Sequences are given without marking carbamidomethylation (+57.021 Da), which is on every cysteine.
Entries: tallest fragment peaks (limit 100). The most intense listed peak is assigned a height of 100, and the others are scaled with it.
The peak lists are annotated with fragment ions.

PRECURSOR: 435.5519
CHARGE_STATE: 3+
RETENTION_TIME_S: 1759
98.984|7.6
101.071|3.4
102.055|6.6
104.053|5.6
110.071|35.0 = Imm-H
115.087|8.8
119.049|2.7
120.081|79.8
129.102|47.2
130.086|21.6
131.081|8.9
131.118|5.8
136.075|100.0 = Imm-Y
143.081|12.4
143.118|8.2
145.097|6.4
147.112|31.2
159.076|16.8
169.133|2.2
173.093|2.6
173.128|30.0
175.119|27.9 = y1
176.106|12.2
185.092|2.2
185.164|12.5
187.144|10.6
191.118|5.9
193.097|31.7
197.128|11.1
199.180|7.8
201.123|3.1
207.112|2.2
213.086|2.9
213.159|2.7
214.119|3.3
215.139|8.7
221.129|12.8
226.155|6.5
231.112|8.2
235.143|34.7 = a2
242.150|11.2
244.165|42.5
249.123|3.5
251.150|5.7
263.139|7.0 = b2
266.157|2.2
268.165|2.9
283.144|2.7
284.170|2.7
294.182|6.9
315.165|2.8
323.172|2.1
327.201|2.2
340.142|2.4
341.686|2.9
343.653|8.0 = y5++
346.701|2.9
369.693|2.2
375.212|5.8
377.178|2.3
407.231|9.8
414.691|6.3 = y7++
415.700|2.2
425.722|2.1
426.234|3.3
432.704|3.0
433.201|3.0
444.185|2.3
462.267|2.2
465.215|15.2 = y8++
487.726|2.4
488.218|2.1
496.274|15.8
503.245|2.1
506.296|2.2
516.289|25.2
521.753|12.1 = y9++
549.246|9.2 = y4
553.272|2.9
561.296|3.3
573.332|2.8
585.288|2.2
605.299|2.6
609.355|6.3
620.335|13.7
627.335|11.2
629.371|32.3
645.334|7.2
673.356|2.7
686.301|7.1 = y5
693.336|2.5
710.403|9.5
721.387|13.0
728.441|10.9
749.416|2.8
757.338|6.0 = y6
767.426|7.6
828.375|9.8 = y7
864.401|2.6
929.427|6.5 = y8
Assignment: YVLTAAHCVDR [high, 99%]
Mods: only the fixed ones | Theoretical neutral mass: 1303.6343 Da | Precursor mass error: -0.3 ppm | Intensity explained: 27% | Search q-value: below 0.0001 | Taxon: Nasonia vitripennis | Order not fixed by the main ion series: Y1-V2, C8-D10

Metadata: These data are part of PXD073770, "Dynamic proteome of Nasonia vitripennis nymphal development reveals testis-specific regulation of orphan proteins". Derived from Nasonia vitripennis. Cleaved with trypsin. Tandem mass spectra were obtained on Q Exactive HF.